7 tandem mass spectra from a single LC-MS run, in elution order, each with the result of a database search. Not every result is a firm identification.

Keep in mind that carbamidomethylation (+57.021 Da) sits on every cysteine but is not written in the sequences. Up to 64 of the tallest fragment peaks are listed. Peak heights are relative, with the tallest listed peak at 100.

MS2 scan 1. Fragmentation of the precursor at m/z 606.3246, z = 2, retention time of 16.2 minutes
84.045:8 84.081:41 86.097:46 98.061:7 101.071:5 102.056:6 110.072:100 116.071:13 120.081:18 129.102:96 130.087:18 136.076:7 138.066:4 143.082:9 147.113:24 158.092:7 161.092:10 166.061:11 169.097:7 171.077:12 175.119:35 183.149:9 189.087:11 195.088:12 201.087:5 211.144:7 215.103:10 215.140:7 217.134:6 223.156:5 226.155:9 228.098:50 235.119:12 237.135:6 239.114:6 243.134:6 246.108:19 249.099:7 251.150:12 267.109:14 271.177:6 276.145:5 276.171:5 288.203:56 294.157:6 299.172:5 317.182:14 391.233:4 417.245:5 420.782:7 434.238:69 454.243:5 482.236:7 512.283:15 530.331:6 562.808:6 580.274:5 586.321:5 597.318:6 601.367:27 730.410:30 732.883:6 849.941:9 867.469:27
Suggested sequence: STGVHEALELR - confident, 99%
Marked peaks:
84.045 8 Imm-E-H2O
84.081 41 unknown
86.097 46 Imm-L/I
98.061 7 unknown
101.071 5 unknown
102.056 6 Imm-E
110.072 100 Imm-H
116.071 13 unknown
120.081 18 unknown
129.102 96 unknown
130.087 18 unknown
136.076 7 unknown
138.066 4 unknown
143.082 9 unknown
147.113 24 unknown
158.092 7 y1-NH3
161.092 10 a2
166.061 11 unknown
169.097 7 unknown
171.077 12 b2-H2O
175.119 35 y1
183.149 9 unknown
189.087 11 b2
195.088 12 unknown
201.087 5 EA internal
211.144 7 unknown
215.103 10 unknown
215.140 7 LE-CO internal
217.134 6 unknown
223.156 5 unknown
226.155 9 unknown
228.098 50 b3-H2O
235.119 12 unknown
237.135 6 VH internal
239.114 6 HE-CO internal
243.134 6 LE internal
246.108 19 b3
249.099 7 HE-H2O internal
251.150 12 unknown
267.109 14 HE internal
271.177 6 y2-NH3
276.145 5 unknown
276.171 5 unknown
288.203 56 y2
294.157 6 GVH internal
299.172 5 unknown
317.182 14 unknown
391.233 4 unknown
417.245 5 y3
420.782 7 unknown
434.238 69 y7^2
454.243 5 a5
482.236 7 b5
512.283 15 y9^2
530.331 6 y4
562.808 6 y10^2
580.274 5 unknown
586.321 5 unknown
597.318 6 prec-H2O^2
601.367 27 y5
730.410 30 y6
732.883 6 unknown
849.941 9 unknown
867.469 27 y7

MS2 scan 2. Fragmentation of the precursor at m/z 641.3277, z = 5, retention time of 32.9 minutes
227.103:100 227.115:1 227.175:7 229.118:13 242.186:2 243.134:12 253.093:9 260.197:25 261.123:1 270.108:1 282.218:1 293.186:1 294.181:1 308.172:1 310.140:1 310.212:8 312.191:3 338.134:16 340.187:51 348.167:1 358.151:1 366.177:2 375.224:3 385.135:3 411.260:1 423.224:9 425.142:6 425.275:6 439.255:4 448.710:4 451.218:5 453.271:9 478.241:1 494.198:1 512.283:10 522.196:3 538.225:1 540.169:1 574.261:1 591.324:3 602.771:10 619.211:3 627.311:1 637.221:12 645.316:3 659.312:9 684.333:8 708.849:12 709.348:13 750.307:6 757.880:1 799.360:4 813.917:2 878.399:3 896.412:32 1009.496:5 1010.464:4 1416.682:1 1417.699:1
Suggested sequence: RYASICQMHGIVPIVEPEILPDGDHDLK - confident, 99%
Marked peaks:
227.103 100 unknown
227.115 1 unknown
227.175 7 unknown
229.118 13 unknown
242.186 2 y2-H2O
243.134 12 unknown
253.093 9 unknown
260.197 25 y2
261.123 1 unknown
270.108 1 PDG internal
282.218 1 unknown
293.186 1 unknown
294.181 1 unknown
308.172 1 HGI internal
310.140 1 unknown
310.212 8 IVP internal
312.191 3 unknown
338.134 16 unknown
340.187 51 PEI internal
348.167 1 unknown
358.151 1 unknown
366.177 2 HDL internal
375.224 3 y3
385.135 3 PDGD internal
411.260 1 unknown
423.224 9 unknown
425.142 6 DGDH internal
425.275 6 unknown
439.255 4 PIVE internal
448.710 4 y8^2
451.218 5 unknown
453.271 9 PEIL internal
478.241 1 b4
494.198 1 unknown
512.283 10 y4
522.196 3 PDGDH internal
538.225 1 unknown
540.169 1 unknown
574.261 1 b9^2
591.324 3 b5
602.771 10 b10^2
619.211 3 unknown
627.311 1 y5
637.221 12 PDGDHD internal
645.316 3 unknown
659.312 9 b11^2
684.333 8 y6
708.849 12 b12^2
709.348 13 b12^2 13C
750.307 6 unknown
757.880 1 unknown
799.360 4 y7
813.917 2 b14^2
878.399 3 y8-H2O
896.412 32 y8
1009.496 5 y9
1010.464 4 b8
1416.682 1 b12
1417.699 1 unknown

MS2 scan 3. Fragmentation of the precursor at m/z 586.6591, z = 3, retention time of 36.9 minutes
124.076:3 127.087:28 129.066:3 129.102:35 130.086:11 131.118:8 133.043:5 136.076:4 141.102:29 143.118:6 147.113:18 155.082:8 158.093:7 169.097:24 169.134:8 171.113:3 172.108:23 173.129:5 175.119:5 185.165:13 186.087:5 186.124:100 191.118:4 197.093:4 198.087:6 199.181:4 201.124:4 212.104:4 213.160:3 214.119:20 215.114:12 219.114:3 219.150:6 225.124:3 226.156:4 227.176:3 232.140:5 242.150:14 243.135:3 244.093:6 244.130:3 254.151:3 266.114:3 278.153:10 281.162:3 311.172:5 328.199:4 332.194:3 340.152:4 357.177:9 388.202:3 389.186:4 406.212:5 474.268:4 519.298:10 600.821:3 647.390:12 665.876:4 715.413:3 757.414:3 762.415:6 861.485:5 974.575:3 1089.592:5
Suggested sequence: NVGRLQ[Deamidated]DLVDKLQMK - possible, 40%; or N[Deamidated]VGRLQDLVDKLQMK - unlikely, 35%; or NVGRLQDLVDKLQMK isolated at M+1 - unlikely, 15%
The extra dalton could be deamidation or an isotope peak.
Marked peaks (top candidate):
124.076 3 unknown
127.087 28 unknown
129.066 3 unknown
129.102 35 y1-H2O
130.086 11 y1-NH3
131.118 8 unknown
133.043 5 unknown
136.076 4 unknown
141.102 29 unknown
143.118 6 unknown
147.113 18 y1
155.082 8 unknown
158.093 7 unknown
169.097 24 unknown
169.134 8 unknown
171.113 3 unknown
172.108 23 unknown
173.129 5 unknown
175.119 5 unknown
185.165 13 unknown
186.087 5 unknown
186.124 100 a2
191.118 4 unknown
197.093 4 b2-NH3
198.087 6 unknown
199.181 4 unknown
201.124 4 unknown
212.104 4 unknown
213.160 3 unknown
214.119 20 b2
215.114 12 unknown
219.114 3 unknown
219.150 6 unknown
225.124 3 unknown
226.156 4 unknown
227.176 3 unknown
232.140 5 unknown
242.150 14 unknown
243.135 3 unknown
244.093 6 unknown
244.130 3 unknown
254.151 3 unknown
266.114 3 unknown
278.153 10 y2
281.162 3 unknown
311.172 5 unknown
328.199 4 unknown
332.194 3 unknown
340.152 4 unknown
357.177 9 unknown
388.202 3 y3-H2O
389.186 4 y3-NH3
406.212 5 y3
474.268 4 unknown
519.298 10 y4
600.821 3 y10-H2O^2
647.390 12 y5
665.876 4 unknown
715.413 3 unknown
757.414 3 unknown
762.415 6 y6
861.485 5 y7
974.575 3 y8
1089.592 5 y9

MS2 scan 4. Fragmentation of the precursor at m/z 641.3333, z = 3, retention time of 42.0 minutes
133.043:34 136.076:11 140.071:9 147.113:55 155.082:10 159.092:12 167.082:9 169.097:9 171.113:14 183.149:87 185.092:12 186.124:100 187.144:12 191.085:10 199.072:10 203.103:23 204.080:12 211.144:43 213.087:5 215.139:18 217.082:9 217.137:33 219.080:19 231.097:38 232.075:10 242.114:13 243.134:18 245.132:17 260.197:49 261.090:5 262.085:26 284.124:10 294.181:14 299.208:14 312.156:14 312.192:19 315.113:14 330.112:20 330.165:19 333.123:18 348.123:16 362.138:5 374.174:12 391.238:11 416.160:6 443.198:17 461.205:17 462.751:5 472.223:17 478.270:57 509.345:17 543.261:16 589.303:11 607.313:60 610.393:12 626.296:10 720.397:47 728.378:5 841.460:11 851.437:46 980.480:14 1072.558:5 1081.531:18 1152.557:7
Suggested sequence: IGKPITCATQ[Deamidated]MLESMIK - confident, 99%
Marked peaks:
133.043 34 Imm-C(cam)
136.076 11 unknown
140.071 9 unknown
147.113 55 y1
155.082 10 unknown
159.092 12 unknown
167.082 9 unknown
169.097 9 unknown
171.113 14 b2
183.149 87 unknown
185.092 12 unknown
186.124 100 unknown
187.144 12 unknown
191.085 10 unknown
199.072 10 unknown
203.103 23 unknown
204.080 12 unknown
211.144 43 unknown
213.087 5 unknown
215.139 18 unknown
217.082 9 unknown
217.137 33 unknown
219.080 19 unknown
231.097 38 unknown
232.075 10 unknown
242.114 13 unknown
243.134 18 unknown
245.132 17 unknown
260.197 49 y2
261.090 5 unknown
262.085 26 unknown
284.124 10 unknown
294.181 14 PIT-H2O internal
299.208 14 b3
312.156 14 LES-H2O internal
312.192 19 PIT internal
315.113 14 TCA-H2O internal
330.112 20 ESM-H2O internal
330.165 19 LES internal
333.123 18 TCA internal
348.123 16 ESM internal
362.138 5 TQ[Deamidated]M internal
374.174 12 Q[Deamidated]ML internal
391.238 11 y3
416.160 6 unknown
443.198 17 unknown
461.205 17 MLES internal
462.751 5 b9-H2O^2
472.223 17 PITC internal
478.270 57 y4
509.345 17 b5
543.261 16 PITCA internal
589.303 11 y5-H2O
607.313 60 y5
610.393 12 b6
626.296 10 unknown
720.397 47 y6
728.378 5 unknown
841.460 11 b8
851.437 46 y7
980.480 14 y8
1072.558 5 unknown
1081.531 18 y9
1152.557 7 y10

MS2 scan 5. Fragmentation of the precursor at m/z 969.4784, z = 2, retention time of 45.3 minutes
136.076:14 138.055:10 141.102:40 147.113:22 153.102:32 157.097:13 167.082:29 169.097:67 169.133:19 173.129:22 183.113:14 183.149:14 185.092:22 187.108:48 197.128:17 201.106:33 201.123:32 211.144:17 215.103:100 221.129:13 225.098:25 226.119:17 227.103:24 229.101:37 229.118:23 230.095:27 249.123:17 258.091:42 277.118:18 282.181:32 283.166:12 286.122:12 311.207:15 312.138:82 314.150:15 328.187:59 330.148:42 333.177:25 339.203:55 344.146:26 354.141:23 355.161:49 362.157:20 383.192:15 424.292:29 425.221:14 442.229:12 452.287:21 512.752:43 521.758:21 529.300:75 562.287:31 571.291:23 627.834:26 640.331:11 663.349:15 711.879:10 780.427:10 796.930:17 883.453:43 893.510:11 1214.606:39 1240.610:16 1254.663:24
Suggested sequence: DVILPCPAFNVINGGSHAG - possible, 50%
Marked peaks:
136.076 14 unknown
138.055 10 unknown
141.102 40 unknown
147.113 22 unknown
153.102 32 unknown
157.097 13 unknown
167.082 29 unknown
169.097 67 unknown
169.133 19 unknown
173.129 22 unknown
183.113 14 unknown
183.149 14 unknown
185.092 22 unknown
187.108 48 a2
197.128 17 unknown
201.106 33 unknown
201.123 32 unknown
211.144 17 unknown
215.103 100 b2
221.129 13 unknown
225.098 25 unknown
226.119 17 unknown
227.103 24 unknown
229.101 37 unknown
229.118 23 unknown
230.095 27 unknown
249.123 17 unknown
258.091 42 unknown
277.118 18 unknown
282.181 32 unknown
283.166 12 unknown
286.122 12 unknown
311.207 15 unknown
312.138 82 unknown
314.150 15 unknown
328.187 59 b3
330.148 42 unknown
333.177 25 unknown
339.203 55 unknown
344.146 26 unknown
354.141 23 unknown
355.161 49 unknown
362.157 20 unknown
383.192 15 unknown
424.292 29 unknown
425.221 14 unknown
442.229 12 unknown
452.287 21 unknown
512.752 43 unknown
521.758 21 unknown
529.300 75 unknown
562.287 31 unknown
571.291 23 unknown
627.834 26 unknown
640.331 11 unknown
663.349 15 unknown
711.879 10 unknown
780.427 10 unknown
796.930 17 unknown
883.453 43 unknown
893.510 11 unknown
1214.606 39 unknown
1240.610 16 y13
1254.663 24 unknown

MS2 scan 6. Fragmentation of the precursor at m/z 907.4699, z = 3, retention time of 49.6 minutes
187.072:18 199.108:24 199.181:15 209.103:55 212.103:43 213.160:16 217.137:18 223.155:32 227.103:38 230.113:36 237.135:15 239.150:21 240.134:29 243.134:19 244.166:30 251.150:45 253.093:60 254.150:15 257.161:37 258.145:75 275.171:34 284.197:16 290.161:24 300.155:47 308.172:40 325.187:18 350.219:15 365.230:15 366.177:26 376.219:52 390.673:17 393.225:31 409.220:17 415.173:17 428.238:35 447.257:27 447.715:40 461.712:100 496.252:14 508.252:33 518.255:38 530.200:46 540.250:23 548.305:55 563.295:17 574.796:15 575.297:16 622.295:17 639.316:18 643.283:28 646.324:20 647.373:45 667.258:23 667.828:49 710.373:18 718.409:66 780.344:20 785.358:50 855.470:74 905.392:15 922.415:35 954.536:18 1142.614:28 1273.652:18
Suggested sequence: [Carbamyl]-VIHDNYHIIEGLMSTVHAVTATQK - probable, 85%
Marked peaks:
187.072 18 EG internal
199.108 24 unknown
199.181 15 unknown
209.103 55 HA internal
212.103 43 TQ-H2O internal
213.160 16 unknown
217.137 18 unknown
223.155 32 IH-CO internal
227.103 38 unknown
230.113 36 TQ internal
237.135 15 VH internal
239.150 21 unknown
240.134 29 unknown
243.134 19 IE internal
244.166 30 unknown
251.150 45 IH internal
253.093 60 HD internal
254.150 15 unknown
257.161 37 y2-H2O
258.145 75 y2-NH3
275.171 34 y2
284.197 16 unknown
290.161 24 unknown
300.155 47 IEG internal
308.172 40 VHA internal
325.187 18 unknown
350.219 15 unknown
365.230 15 a3
366.177 26 IHD internal
376.219 52 y3
390.673 17 unknown
393.225 31 b3
409.220 17 TVHA internal
415.173 17 NYH internal
428.238 35 y8^2
447.257 27 y4
447.715 40 unknown
461.712 100 b7^2
496.252 14 unknown
508.252 33 b4
518.255 38 b8^2
530.200 46 HDNY internal
540.250 23 unknown
548.305 55 y5
563.295 17 y11-NH3^2
574.796 15 b9^2
575.297 16 b9^2 13C
622.295 17 b5
639.316 18 b10^2
643.283 28 unknown
646.324 20 unknown
647.373 45 y6
667.258 23 unknown
667.828 49 b11^2
710.373 18 unknown
718.409 66 y7
780.344 20 unknown
785.358 50 b6
855.470 74 y8
905.392 15 b7-NH3
922.415 35 b7
954.536 18 y9
1142.614 28 y11
1273.652 18 y12

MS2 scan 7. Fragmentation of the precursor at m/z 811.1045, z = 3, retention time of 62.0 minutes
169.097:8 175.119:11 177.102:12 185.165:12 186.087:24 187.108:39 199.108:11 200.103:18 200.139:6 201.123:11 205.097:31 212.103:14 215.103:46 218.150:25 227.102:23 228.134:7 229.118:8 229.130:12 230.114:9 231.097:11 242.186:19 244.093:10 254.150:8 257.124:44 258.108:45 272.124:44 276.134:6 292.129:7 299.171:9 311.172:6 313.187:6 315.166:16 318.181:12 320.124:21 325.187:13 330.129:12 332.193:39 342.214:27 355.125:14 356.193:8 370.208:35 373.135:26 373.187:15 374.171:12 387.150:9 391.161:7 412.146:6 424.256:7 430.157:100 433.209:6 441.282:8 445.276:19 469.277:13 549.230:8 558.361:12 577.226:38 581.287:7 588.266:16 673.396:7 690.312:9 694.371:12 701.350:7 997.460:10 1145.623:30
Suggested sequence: [Carbamyl]-DVDGFLVGGAALKPEFVDIINAK - probable, 85%
Marked peaks:
169.097 8 unknown
175.119 11 unknown
177.102 12 unknown
185.165 12 unknown
186.087 24 GGA internal
187.108 39 unknown
199.108 11 unknown
200.103 18 GAA internal
200.139 6 y2-H2O
201.123 11 y2-NH3
205.097 31 unknown
212.103 14 unknown
215.103 46 unknown
218.150 25 y2
227.102 23 unknown
228.134 7 unknown
229.118 8 unknown
229.130 12 unknown
230.114 9 a2
231.097 11 unknown
242.186 19 unknown
244.093 10 unknown
254.150 8 unknown
257.124 44 GGAA internal
258.108 45 b2
272.124 44 VDG internal
276.134 6 unknown
292.129 7 unknown
299.171 9 INA internal
311.172 6 unknown
313.187 6 GAAL internal
315.166 16 y3-NH3
318.181 12 GFL internal
320.124 21 DGF internal
325.187 13 unknown
330.129 12 unknown
332.193 39 y3
342.214 27 unknown
355.125 14 b3-H2O
356.193 8 unknown
370.208 35 unknown
373.135 26 b3
373.187 15 unknown
374.171 12 PEF internal
387.150 9 unknown
391.161 7 unknown
412.146 6 b4-H2O
424.256 7 unknown
430.157 100 b4
433.209 6 DGFL internal
441.282 8 unknown
445.276 19 y4
469.277 13 unknown
549.230 8 a5
558.361 12 y5
577.226 38 b5
581.287 7 unknown
588.266 16 PEFVD internal
673.396 7 unknown
690.312 9 b6
694.371 12 unknown
701.350 7 PEFVDI internal
997.460 10 unknown
1145.623 30 y10

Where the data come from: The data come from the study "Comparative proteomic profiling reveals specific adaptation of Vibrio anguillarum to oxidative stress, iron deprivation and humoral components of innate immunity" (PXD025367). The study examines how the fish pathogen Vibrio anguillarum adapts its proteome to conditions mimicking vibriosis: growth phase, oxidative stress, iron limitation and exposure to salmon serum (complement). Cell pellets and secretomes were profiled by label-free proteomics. Sample conditions: organism: Vibrio anguillarum. Protein digestion was performed with trypsin. The measurements used Q Exactive as the mass spectrometer and HCD for fragmentation.